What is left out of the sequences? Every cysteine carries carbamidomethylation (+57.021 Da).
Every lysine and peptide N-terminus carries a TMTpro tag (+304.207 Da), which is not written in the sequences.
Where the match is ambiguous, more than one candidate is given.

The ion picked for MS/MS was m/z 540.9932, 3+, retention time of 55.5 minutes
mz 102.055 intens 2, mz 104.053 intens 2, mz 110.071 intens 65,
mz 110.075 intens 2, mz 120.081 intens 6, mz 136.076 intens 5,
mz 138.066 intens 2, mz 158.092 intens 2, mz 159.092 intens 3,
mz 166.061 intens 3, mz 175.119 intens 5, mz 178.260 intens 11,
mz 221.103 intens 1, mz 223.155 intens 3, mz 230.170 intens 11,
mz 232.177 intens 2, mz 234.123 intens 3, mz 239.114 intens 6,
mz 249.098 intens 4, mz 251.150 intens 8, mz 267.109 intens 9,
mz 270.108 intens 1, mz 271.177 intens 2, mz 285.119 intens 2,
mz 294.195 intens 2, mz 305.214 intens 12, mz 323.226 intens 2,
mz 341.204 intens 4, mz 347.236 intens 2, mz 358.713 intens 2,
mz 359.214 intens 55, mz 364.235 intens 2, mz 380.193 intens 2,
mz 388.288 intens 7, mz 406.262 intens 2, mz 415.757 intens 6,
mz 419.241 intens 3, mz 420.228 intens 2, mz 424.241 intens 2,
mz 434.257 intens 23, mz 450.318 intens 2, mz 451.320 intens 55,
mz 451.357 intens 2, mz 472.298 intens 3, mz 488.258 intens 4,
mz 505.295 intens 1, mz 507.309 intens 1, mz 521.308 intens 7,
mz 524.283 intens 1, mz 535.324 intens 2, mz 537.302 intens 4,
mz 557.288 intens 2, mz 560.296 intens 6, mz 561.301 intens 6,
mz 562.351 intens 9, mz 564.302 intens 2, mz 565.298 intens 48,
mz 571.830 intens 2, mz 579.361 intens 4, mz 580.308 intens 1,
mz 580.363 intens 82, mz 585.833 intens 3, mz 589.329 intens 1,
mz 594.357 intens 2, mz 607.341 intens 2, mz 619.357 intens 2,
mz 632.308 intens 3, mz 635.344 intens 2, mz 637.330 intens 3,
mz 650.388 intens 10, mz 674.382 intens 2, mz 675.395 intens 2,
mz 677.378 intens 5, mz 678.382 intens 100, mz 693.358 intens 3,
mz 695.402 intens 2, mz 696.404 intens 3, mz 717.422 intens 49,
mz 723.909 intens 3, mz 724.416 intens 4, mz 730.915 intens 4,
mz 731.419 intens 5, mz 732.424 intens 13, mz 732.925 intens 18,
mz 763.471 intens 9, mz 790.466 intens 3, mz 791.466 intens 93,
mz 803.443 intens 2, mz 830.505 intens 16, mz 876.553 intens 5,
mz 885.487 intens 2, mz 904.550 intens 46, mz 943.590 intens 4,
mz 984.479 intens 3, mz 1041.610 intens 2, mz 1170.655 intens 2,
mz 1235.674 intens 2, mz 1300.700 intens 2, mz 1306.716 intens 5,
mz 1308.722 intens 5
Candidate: EMLLLHEK (0.99)
Modified residues: only the fixed ones
Calculated monoisotopic mass: 1619.9566 Da
Cleavages seen: 7 of 7
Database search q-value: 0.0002
Order not fixed by the main ion series: none
Explained peaks:
- imm E, 102.055
- imm M, 104.053
- imm H, 110.071
- internal LH-CO, 223.155
- internal HE-CO, 239.114
- internal HE-H2O, 249.098
- internal LH, 251.150
- internal HE, 267.109
- whole tag, 305.214
- y(3)++, 359.214
- internal LLH, 364.235
- internal LHE, 380.193
- a(1), 406.262
- y(4)++, 415.757
- b(1), 434.257
- y(1), 451.320
- y(5)++, 472.298
- b(6)++, 521.308
- a(2), 537.302
- y(2)-H2O, 562.351
- b(2), 565.298
- y(2), 580.363
- b(7)++, 585.833
- y(7)++, 594.357
- a(3), 650.388
- b(3), 678.382
- y(3), 717.422
- a(4), 763.471
- b(4), 791.466
- y(4), 830.505
- a(5), 876.553
- b(5), 904.550
- y(5), 943.590
- b(6), 1041.610
- b(7), 1170.655

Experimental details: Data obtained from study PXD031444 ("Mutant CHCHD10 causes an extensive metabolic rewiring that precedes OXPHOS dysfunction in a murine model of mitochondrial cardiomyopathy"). Biological source: Mus musculus. Experimental condition: material: heart. Proteins were subjected to digestion with trypsin. Which instrument and fragmentation? Orbitrap Fusion Lumos and HCD.